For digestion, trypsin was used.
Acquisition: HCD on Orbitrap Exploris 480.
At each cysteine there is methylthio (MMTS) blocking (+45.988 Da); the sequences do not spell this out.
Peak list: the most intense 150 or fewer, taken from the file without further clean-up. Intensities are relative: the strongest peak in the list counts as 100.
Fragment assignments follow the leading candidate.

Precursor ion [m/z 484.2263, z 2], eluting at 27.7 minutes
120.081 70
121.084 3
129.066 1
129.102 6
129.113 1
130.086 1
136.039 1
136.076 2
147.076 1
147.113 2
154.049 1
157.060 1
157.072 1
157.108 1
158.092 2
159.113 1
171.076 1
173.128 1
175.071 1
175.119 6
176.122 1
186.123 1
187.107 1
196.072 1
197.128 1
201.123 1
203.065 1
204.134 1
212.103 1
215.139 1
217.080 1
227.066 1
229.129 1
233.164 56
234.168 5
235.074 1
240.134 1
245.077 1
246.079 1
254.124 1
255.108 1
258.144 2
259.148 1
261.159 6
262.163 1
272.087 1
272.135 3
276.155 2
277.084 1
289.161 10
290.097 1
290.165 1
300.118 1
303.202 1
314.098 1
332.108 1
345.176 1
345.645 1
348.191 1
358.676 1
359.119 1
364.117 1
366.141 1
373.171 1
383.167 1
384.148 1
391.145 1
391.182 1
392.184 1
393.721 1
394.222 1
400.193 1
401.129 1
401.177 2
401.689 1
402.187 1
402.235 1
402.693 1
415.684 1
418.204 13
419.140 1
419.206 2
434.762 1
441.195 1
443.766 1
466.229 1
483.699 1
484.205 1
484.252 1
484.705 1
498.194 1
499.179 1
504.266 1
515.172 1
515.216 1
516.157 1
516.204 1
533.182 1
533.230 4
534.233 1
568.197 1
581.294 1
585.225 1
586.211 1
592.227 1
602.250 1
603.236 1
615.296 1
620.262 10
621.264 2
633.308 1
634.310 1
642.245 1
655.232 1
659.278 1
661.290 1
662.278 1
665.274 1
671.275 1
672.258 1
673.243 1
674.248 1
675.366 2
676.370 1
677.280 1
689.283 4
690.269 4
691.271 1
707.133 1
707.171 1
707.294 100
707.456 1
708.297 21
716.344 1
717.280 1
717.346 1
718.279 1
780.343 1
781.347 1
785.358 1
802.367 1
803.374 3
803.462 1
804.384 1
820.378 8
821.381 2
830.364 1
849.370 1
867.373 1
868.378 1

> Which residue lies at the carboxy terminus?
R, that is, arginine.

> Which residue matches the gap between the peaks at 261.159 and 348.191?
gap=87.032; residue=serine (S); residue mass=87.032

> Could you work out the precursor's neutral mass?
With 1.00728 as the proton mass, (m/z − 1.00728) × 2 = 966.438 Da.

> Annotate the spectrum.
m/z 707.294: y6
m/z 120.081: imm(F)
m/z 233.164: a2
m/z 708.297: y6 iso1
m/z 418.204: y3
m/z 289.161: y2
m/z 620.262: y5
m/z 820.378: y7
m/z 261.159: b2
m/z 175.119: y1
m/z 234.168: a2 iso1
m/z 689.283: y6-H2O
m/z 690.269: y6-NH3
m/z 533.230: y4
m/z 121.084: imm(F) iso1
m/z 272.135: y2-NH3
m/z 821.381: y7 iso1
m/z 621.264: y5 iso1
m/z 158.092: y1-NH3
m/z 419.206: y3 iso1
m/z 401.177: y3-NH3
m/z 245.077: internal DE
m/z 802.367: y7-H2O
m/z 201.123: internal IS
m/z 290.097: internal SSD
m/z 173.128: internal IS-CO
m/z 400.193: y3-H2O
m/z 290.165: y2 iso1
m/z 516.204: y4-NH3
m/z 272.087: internal SSD-H2O
m/z 348.191: b3
m/z 147.076: internal SS-CO
m/z 534.233: y4 iso1
m/z 419.140: internal SSDE
m/z 603.236: y5-NH3
m/z 359.119: internal DEN
m/z 691.271: y6-NH3 iso1
m/z 175.071: internal SS
m/z 157.108: y1-H2O
m/z 203.065: internal SD
m/z 262.163: b2 iso1
m/z 227.066: internal DE-H2O
m/z 157.060: internal SS-H2O
m/z 129.113: imm(R)
m/z 314.098: internal SDE-H2O
m/z 515.216: y4-H2O
m/z 401.689: y7-H2O 2+
m/z 602.250: y5-H2O
m/z 176.122: y1 iso1
m/z 332.108: internal SDE
m/z 246.079: internal DE iso1
m/z 217.080: internal DE-CO

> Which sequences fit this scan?
FISSDENR
Confidence: 99%